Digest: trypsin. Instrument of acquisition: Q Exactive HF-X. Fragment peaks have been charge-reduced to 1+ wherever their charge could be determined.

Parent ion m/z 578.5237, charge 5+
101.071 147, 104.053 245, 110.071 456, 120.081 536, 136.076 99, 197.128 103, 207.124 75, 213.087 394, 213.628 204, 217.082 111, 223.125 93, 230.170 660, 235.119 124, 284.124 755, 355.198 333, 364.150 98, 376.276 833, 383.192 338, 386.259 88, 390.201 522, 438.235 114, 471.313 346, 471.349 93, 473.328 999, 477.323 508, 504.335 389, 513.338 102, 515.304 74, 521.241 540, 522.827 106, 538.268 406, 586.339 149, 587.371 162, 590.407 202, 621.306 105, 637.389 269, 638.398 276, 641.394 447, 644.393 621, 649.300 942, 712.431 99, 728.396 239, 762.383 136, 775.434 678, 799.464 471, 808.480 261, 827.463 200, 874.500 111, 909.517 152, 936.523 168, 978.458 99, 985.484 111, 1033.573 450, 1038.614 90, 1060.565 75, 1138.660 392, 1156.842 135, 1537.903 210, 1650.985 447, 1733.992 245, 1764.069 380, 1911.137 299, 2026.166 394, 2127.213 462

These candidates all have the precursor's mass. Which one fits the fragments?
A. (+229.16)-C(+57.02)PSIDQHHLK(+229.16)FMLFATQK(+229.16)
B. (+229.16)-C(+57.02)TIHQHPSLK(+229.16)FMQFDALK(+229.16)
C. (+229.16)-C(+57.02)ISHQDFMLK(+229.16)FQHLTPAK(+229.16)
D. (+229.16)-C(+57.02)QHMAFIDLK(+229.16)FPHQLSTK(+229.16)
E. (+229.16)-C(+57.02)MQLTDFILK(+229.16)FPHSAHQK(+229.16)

(E)
b and y ions that find a matching peak: 4 for A, 2 for B, 2 for C, 3 for D and 18 for E.

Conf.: 0.99
Peak annotations:
Imm-Q: 101.07
Imm-M: 104.05
Imm-H: 110.07
Imm-F: 120.08
internal PH-CO: 207.12
internal TD: 217.08
whole tag: 230.17
internal PH: 235.12
internal TDF: 364.15
y1: 376.28
b1: 390.20
internal LK(+229.16): 471.35
y2: 504.34
b2: 521.24
a3: 621.31
y3: 641.39
b3: 649.30
y4: 712.43
b4: 762.38
y5: 799.46
y6: 936.52
b6: 978.46
y7: 1033.57
y9: 1537.90
y10: 1650.99
y11: 1764.07
y12: 1911.14
y13: 2026.17
y14: 2127.21